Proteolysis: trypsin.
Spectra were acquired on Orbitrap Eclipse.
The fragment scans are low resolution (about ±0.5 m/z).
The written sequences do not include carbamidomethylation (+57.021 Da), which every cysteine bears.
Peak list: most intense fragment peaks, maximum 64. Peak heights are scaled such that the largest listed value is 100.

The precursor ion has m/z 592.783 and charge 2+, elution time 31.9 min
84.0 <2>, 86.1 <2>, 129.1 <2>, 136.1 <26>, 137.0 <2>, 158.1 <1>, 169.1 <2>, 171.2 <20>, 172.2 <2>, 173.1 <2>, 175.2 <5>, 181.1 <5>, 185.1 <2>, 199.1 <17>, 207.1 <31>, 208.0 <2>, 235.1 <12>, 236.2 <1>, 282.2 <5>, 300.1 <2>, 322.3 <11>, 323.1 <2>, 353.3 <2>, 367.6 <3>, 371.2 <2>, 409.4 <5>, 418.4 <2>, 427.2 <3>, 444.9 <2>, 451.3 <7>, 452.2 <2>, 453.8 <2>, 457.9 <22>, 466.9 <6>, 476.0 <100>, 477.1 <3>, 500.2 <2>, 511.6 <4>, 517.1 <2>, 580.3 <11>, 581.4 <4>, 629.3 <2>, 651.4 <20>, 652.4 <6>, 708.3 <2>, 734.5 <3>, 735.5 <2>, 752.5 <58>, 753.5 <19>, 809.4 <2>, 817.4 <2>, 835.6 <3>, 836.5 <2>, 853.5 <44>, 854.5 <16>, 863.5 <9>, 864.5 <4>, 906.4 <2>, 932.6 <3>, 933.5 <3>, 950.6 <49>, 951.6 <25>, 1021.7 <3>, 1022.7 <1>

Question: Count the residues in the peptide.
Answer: Its length is 10 residues.

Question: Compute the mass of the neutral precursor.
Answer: The calculation (m/z − 1.00728) × 2 returns 1183.551 Da.

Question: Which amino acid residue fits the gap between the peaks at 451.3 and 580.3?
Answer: The interval measures 129.0 and matches glutamate (E), residue mass 129.0.

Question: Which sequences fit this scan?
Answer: YAPTTAEEFR (very high, 99%)

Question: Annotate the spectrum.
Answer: y1 175.2, a2 207.1, b2 235.1, y2 322.3, y7(2+) 427.2, y3 451.3, y3 iso1 452.2, y8(2+) 476.0, y9(2+) 511.6, y4 580.3, y4 iso1 581.4, y5 651.4, y5 iso1 652.4, y6 752.5, y6 iso1 753.5, y7 853.5, y7 iso1 854.5, b8 863.5, b8 iso1 864.5, y8-H2O 932.6, y8 950.6, y8 iso1 951.6, y9 1021.7, y9 iso1 1022.7

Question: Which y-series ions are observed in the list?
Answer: y1, y2, y3, y4, y5, y6, y7, y8 and y9.